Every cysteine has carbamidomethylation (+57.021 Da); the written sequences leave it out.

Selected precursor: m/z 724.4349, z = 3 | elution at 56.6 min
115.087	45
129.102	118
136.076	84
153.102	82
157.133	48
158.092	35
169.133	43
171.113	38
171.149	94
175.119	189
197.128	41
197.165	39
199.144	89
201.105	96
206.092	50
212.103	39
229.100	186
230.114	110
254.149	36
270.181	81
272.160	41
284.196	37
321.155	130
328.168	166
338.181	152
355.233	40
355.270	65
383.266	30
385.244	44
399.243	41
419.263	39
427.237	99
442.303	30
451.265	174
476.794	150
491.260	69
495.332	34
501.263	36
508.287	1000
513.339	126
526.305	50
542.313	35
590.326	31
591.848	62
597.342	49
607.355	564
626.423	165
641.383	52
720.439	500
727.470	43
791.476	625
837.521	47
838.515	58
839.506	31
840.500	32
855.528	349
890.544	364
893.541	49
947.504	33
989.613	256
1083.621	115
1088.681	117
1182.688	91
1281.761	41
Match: KILSAITQPMVVVAIVGLYR
Confidence: 99%
Calculated monoisotopic mass: 2170.2912 Da | Precursor error: -3.8 ppm | Share of listed intensity explained: 91% | From protein: Guanylate-binding protein 1 (GBP1, P32455) | Protein positions: 29-48 | Species: Homo sapiens | Precursor neutral mass: 2170.283 Da
Fragment assignments:
- 508.287: y4
- 791.476: y7
- 607.355: y5
- 720.439: y6
- 890.544: y8
- 855.528: b8
- 989.613: y9
- 175.119: y1
- 229.100: int(PM)
- 451.265: y3
- 328.168: int(PMV)
- 626.423: b6
- 338.181: y2
- 476.794: b9^2
- 321.155: y2-17
- 513.339: b5
- 1088.681: y10
- 1083.621: b10
- 230.114: int(TQ)
- 427.237: int(PMVV)
- 201.105: int(PM-28)
- 171.149: int(VV-28)
- 1182.688: b11
- 199.144: int(VV)
- 136.076: imm Y
- 270.181: int(VVA)
- 491.260: y4-17
- 355.270: b3
- 591.848: b11^2
- 641.383: b12^2
- 526.305: int(PMVVV)
- 597.342: int(PMVVVA)
- 837.521: b8-18
- 385.244: int(ILSA)
- 727.470: b7
- 169.133: b3-18^2
- 272.160: int(LSA)
- 1281.761: b12
- 355.233: b7-18^2
- 419.263: b8-18^2
- 212.103: int(TQ-18)
- 171.113: int(VA)
- 284.196: int(VAI)
- 254.149: int(LSA-18)
- 542.313: b10^2
- 158.092: y1-17
- 495.332: b5-18
- 590.326: y5-17
- 383.266: int(VVAI)
- 442.303: b4

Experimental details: Organism: Homo sapiens. Fragment ions were generated by HCD.